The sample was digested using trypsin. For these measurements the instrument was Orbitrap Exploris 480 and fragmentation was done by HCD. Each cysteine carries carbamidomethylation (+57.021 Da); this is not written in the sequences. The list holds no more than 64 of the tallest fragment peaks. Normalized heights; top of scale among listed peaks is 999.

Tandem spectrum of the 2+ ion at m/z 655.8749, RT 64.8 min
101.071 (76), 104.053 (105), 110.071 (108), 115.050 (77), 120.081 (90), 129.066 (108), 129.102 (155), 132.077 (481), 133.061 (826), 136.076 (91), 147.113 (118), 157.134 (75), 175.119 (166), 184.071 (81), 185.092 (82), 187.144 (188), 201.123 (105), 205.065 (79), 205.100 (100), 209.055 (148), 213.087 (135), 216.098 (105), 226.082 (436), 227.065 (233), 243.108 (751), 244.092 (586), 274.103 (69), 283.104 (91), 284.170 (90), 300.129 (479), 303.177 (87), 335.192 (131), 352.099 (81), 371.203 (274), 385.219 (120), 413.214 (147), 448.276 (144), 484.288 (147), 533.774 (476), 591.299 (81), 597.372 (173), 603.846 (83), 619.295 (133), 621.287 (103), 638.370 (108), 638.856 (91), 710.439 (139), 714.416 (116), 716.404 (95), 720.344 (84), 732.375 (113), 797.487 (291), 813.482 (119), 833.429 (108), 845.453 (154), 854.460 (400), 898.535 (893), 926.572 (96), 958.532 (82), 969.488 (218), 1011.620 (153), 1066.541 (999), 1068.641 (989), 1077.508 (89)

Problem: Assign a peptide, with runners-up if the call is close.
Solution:
* NQGITSIIISHK [0.99]

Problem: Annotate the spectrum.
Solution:
147.113,y1
284.170,y2
371.203,y3
484.288,y4
597.372,y5
797.487,y7
898.535,y8
1011.620,y9
1068.641,y10
243.108,b2
300.129,b3
413.214,b4
129.102,y1-H2O
226.082,b2-NH3
283.104,b3-NH3
385.219,a4
101.071,immonium Q
110.071,immonium H
Probably mixed in: DQPDGSYVLSTK, charge 2, m/z 655.32; its peaks: b2 244.092, y3 335.192, y4 448.276, y8 854.460, y9 969.488, y10 1066.541